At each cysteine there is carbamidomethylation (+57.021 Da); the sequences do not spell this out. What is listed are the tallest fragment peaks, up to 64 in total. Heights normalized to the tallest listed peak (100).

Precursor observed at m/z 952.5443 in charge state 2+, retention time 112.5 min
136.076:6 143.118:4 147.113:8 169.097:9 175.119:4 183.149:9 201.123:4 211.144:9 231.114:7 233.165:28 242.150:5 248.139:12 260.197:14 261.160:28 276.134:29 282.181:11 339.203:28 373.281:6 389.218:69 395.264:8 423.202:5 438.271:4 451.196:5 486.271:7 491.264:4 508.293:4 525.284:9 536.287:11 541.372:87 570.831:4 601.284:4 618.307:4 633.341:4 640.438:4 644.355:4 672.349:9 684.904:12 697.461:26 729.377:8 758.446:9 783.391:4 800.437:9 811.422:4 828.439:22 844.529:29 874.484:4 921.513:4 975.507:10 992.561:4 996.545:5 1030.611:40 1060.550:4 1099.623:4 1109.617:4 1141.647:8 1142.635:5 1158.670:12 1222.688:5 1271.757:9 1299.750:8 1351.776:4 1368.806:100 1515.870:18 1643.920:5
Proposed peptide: IFQFPLQWFGVPAILK
P(correct): 0.99
Alternatives: none in contention
Molecular formula: C98H142N20O19
Calculated monoisotopic mass: 1903.0760 Da
Organism: Homo sapiens
Stretches of unproven order: I1-F2, P12-A13
Fragment assignments:
136.076 6 ?
143.118 4 ?
147.113 8 y1
169.097 9 PA internal
175.119 4 ?
183.149 9 PL-CO internal
201.123 4 ?
211.144 9 PL internal
231.114 7 ?
233.165 28 a2
242.150 5 LQ internal
248.139 12 FQ-CO internal
260.197 14 y2
261.160 28 b2
276.134 29 FQ internal
282.181 11 PAI internal
339.203 28 PLQ internal
373.281 6 y3
389.218 69 b3
395.264 8 PAIL internal
423.202 5 FQF internal
438.271 4 ?
451.196 5 ?
486.271 7 QFPL internal
491.264 4 ?
508.293 4 a4
525.284 9 PLQW internal
536.287 11 b4
541.372 87 y5
570.831 4 ?
601.284 4 ?
618.307 4 ?
633.341 4 b5
640.438 4 y6
644.355 4 ?
672.349 9 PLQWF internal
684.904 12 y12^2
697.461 26 y7
729.377 8 PLQWFG internal
758.446 9 y13^2
783.391 4 ?
800.437 9 ?
811.422 4 ?
828.439 22 ?
844.529 29 y8
874.484 4 b7
921.513 4 ?
975.507 10 ?
992.561 4 ?
996.545 5 ?
1030.611 40 y9
1060.550 4 b8
1099.623 4 ?
1109.617 4 ?
1141.647 8 y10-NH3
1142.635 5 ?
1158.670 12 y10
1222.688 5 ?
1271.757 9 y11
1299.750 8 ?
1351.776 4 y12-NH3
1368.806 100 y12
1515.870 18 y13
1643.920 5 y14

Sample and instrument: Species of origin: Homo sapiens. Experimental condition: material: lung tissue; clinical group: lung adenocarcinoma tumor; method: nanoLC-MS/MS, Q Exactive Plus, data-dependent, label-free. Fragmentation by HCD.